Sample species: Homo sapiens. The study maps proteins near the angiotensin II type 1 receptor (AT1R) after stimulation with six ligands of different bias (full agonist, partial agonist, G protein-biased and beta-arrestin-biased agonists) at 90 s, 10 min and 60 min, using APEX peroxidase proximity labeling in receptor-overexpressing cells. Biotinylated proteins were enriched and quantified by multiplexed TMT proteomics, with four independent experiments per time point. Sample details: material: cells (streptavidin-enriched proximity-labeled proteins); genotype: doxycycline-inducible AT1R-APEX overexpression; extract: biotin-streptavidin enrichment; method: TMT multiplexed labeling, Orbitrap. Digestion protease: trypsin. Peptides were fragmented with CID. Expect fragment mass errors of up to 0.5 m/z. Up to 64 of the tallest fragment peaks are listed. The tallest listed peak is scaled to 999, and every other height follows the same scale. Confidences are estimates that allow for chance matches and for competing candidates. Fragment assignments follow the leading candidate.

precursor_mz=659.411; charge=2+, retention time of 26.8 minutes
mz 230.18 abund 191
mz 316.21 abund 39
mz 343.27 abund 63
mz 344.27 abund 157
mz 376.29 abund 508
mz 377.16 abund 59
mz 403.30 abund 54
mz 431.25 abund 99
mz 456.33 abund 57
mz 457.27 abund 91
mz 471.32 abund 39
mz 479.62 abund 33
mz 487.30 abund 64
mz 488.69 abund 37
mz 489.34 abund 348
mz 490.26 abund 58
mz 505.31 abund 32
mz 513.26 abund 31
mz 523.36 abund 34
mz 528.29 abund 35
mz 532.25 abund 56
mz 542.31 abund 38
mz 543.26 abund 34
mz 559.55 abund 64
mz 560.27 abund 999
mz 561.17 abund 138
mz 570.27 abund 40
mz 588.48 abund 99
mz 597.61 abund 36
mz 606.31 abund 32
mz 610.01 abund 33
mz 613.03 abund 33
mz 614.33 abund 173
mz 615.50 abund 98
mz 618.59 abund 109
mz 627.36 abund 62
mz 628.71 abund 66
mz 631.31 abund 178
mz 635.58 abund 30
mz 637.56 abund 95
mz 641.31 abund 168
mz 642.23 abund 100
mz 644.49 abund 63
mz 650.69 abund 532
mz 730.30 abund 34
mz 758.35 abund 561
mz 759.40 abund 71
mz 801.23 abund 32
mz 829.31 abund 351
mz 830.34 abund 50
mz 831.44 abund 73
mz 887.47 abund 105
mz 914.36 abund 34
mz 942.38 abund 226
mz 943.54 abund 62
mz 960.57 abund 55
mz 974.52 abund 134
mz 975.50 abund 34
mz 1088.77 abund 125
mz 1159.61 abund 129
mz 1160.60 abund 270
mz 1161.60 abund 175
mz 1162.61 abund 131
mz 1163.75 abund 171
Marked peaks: 376.29 -> y1 +K(tmt) | 489.34 -> y2 +I | 887.47 -> y6 | 974.52 -> y7 +S | 344.27 -> b1 +(tmt)-N | 431.25 -> b2 +S | 829.31 -> b6 | 942.38 -> b7 +I | 471.32 -> y2-H2O | 641.31 -> b4-H2O | 316.21 -> a1 | 403.30 -> a2 | 532.25 -> a3 | 631.31 -> a4 | 730.30 -> a5 | 560.27 -> y3 or b3 | 758.35 -> y5 or b5 | 650.69 -> precursor-H2O²⁺ | 377.16 -> y1 M+1 | 490.26 -> y2 M+1 | 830.34 -> b6 M+1 | 943.54 -> b7 M+1 | 975.50 -> y7 M+1
Putative peptide: (tmt)-NSEVVAIK(tmt) 0.98
Modified residues: a TMT 6/10/11-plex tag on the N-terminus and a TMT 6/10/11-plex tag on K8 | Molecular formula: C53[13C]8H106N12[15N]2O17 | Theoretical neutral mass: 1316.8069 Da | Share of listed intensity explained: 60% | Species: Homo sapiens | Measured neutral mass: 1316.807 Da